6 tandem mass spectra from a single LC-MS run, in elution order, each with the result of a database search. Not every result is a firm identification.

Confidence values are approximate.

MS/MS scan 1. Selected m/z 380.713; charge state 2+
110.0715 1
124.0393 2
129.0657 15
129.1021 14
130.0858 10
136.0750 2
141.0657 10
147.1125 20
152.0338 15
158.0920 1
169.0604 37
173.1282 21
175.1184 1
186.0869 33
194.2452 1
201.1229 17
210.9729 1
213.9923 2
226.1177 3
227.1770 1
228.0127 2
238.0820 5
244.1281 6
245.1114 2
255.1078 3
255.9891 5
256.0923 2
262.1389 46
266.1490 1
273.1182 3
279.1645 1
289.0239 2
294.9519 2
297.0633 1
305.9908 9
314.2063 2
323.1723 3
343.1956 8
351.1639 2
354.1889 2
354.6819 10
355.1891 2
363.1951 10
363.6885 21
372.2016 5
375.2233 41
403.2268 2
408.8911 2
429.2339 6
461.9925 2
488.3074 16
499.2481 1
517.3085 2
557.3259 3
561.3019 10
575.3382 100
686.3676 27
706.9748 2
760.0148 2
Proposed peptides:
- GQSLLDK (70%)
- GQSLIDK (25%)
These differ only by I and L, which have the same mass.
Explained peaks, taking the likeliest candidate: y1-H2O 129.1021, y1-NH3 130.0858, y1 147.1125, a2 158.0920, b2-NH3 169.0604, int. SL-CO 173.1282, b2 186.0869, int. SL 201.1229, int. LL 227.1770, y2-H2O 244.1281, y2-NH3 245.1114, b3-H2O 255.1078, b3-NH3 256.0923, y2 262.1389, b3 273.1182, y5-H2O++ 279.1645, int. SLL 314.2063, y6-H2O++ 343.1956, precursor-NH3++ 372.2016, y3 375.2233, int. SLLD 429.2339, y4 488.3074, y5-H2O 557.3259, y5 575.3382, y6-NH3 686.3676

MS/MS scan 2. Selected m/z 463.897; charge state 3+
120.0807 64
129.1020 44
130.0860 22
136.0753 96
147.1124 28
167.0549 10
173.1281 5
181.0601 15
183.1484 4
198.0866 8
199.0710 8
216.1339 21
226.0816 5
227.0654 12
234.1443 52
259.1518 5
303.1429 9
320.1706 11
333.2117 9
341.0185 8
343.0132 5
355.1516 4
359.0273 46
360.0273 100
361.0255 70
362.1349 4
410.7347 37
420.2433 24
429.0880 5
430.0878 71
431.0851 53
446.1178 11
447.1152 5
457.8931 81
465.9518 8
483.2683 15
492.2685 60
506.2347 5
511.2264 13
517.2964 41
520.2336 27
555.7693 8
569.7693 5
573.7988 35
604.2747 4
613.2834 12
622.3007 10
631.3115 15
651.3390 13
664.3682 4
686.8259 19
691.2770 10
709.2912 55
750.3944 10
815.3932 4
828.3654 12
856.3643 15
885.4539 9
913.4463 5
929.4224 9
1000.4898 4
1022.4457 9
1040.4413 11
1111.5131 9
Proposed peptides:
- QDYYRFPSVSK (99%)
Explained peaks: imm F 120.0807, y1-H2O 129.1020, y1-NH3 130.0860, imm Y 136.0753, y1 147.1124, y2-H2O 216.1339, b2-H2O 226.0816, b2-NH3 227.0654, y2 234.1443, y5++ 259.1518, int. YR 320.1706, y3 333.2117, b5-NH3++ 355.1516, y7++ 410.7347, y4 420.2433, precursor-H2O+++ 457.8931, y8++ 492.2685, y5 517.2964, b8-H2O++ 520.2336, b9-H2O++ 569.7693, y9++ 573.7988, b10-H2O++ 613.2834, y10++ 631.3115, y6 664.3682, b5-NH3 709.2912, b6-NH3 856.3643, b8-NH3 1040.4413

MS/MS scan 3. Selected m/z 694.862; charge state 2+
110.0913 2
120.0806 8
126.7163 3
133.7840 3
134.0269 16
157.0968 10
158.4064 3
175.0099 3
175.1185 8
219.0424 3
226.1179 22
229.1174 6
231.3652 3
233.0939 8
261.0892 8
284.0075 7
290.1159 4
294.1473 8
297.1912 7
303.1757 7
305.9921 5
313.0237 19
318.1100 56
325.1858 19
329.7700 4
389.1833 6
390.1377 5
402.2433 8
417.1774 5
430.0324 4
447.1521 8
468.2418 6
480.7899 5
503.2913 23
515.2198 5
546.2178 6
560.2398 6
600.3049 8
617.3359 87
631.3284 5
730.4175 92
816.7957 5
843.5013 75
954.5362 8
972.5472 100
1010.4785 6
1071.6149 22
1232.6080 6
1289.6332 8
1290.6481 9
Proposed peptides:
- VGC[Carbamidomethyl]VELLNTVQR picked at isotope +1 (90%)
Explained peaks: b2 157.0968, y1 175.1185, int. VE 229.1174, y2 303.1757, y3 402.2433, y4 503.2913, y5-NH3 600.3049, y5 617.3359, y6 730.4175, y7 843.5013, y8-H2O 954.5362, y8 972.5472, y9 1071.6149

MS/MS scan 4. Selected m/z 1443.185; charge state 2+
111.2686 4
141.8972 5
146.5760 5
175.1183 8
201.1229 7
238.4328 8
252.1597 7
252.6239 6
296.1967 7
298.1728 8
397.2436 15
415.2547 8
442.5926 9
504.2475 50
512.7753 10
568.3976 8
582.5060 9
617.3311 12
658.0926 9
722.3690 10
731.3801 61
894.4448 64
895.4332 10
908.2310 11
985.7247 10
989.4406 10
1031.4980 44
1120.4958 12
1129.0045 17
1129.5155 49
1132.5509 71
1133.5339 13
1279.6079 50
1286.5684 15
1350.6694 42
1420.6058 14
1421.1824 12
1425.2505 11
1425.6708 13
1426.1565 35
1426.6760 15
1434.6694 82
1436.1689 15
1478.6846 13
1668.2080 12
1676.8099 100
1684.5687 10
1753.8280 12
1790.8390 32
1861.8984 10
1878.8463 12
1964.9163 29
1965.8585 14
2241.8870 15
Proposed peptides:
- VTITVDEYSSNPTQAFTHYNINQSR (99%)
Explained peaks: y1 175.1183, b2 201.1229, b3-H2O 296.1967, b4-H2O 397.2436, b4 415.2547, y4 504.2475, y5 617.3311, y6 731.3801, y7 894.4448, y8 1031.4980, y19-NH3++ 1120.4958, y19++ 1129.0045, y9 1132.5509, y10 1279.6079, y22++ 1286.5684, y11 1350.6694, precursor-NH3++ 1434.6694, y12 1478.6846, y14 1676.8099, b16 1753.8280, y15 1790.8390, y17 1964.9163

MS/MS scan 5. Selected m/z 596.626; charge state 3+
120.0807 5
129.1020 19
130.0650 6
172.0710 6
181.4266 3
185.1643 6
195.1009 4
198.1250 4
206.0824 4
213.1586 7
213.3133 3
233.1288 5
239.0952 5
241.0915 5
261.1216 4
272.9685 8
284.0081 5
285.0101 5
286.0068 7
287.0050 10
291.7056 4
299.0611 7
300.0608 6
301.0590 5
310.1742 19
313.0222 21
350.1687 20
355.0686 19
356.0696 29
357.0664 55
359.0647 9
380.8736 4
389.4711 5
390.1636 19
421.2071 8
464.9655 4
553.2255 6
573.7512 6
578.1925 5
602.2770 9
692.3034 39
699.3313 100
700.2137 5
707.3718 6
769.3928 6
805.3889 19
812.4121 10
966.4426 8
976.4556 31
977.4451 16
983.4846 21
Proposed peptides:
- KFN[Deamidated]DWLGNLPYEYK (90%)
Explained peaks: imm F 120.0807, y1-H2O 129.1020, int. GN 172.0710, int. PY-CO 233.1288, int. PY 261.1216, y2 310.1742, y5++ 350.1687, int. PYE 390.1636, y3-H2O 421.2071, int. PYEY 553.2255, y4 602.2770, b5 692.3034, y5 699.3313, b6 805.3889, y6 812.4121, y8-NH3 966.4426, b8 976.4556, y8 983.4846

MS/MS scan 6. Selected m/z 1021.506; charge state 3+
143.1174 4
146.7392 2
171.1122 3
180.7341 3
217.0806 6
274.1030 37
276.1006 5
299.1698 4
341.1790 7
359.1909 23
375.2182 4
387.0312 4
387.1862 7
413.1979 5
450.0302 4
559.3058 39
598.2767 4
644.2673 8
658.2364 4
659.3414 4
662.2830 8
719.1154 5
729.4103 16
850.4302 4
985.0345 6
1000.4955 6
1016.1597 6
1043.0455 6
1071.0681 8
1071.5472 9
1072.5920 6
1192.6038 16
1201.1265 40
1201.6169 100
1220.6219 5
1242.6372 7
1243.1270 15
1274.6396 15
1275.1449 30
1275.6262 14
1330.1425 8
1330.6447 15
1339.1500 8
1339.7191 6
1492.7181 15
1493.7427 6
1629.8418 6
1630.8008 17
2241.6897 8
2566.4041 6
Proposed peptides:
- TDGIQM[Oxidation]PYGDILLHTGDFTELGLPSEVK (90%)
Explained peaks: b2 217.0806, b3 274.1030, int. GIQ 299.1698, a4 359.1909, y3 375.2182, b4 387.1862, y5 559.3058, b6-H2O 644.2673, y12-NH3++ 659.3414, b6 662.2830, y7 729.4103, y18++ 985.0345, y20++ 1071.0681, y10 1072.5920, y22-NH3++ 1192.6038, y22++ 1201.1265, y23-CH4SO++ 1242.6372, y23++ 1274.6396, y23++ iso1 1275.1449, y24-NH3++ 1330.1425, y24-NH3++ iso1 1330.6447, y15 1629.8418

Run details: Species: Homo sapiens. The protease here was trypsin. The spectra were recorded with HCD fragmentation.